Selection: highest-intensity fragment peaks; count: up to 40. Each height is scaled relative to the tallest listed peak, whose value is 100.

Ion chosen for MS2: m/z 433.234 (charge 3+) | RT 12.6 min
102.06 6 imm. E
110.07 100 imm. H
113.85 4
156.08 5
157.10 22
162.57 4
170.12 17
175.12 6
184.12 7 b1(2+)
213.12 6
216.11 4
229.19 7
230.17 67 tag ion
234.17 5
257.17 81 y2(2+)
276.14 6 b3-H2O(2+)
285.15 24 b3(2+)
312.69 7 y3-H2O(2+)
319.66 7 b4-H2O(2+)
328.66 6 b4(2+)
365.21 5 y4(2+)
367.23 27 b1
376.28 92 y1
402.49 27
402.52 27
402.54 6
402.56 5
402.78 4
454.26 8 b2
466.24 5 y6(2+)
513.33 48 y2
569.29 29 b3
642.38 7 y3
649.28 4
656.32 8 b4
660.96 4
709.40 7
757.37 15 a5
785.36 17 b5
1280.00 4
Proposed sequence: [TMT6plex]-HSN[Deamidated]SEHK[TMT6plex]
Confidence: confident
Mods: a TMT 6/10/11-plex tag on the N-terminus, deamidation on N3 and a TMT 6/10/11-plex tag on K7 | Monoisotopic mass: 1296.6828 Da | Matched intensity: 77% | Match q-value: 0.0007 | Protein's organism: Rattus norvegicus | Neutral mass: 1296.680 Da | Order not shown by the fragments: none

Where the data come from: The sample derives from Rattus norvegicus. Enzymatic digestion was performed using trypsin. Fragmentation by HCD; spectra measured on Q Exactive.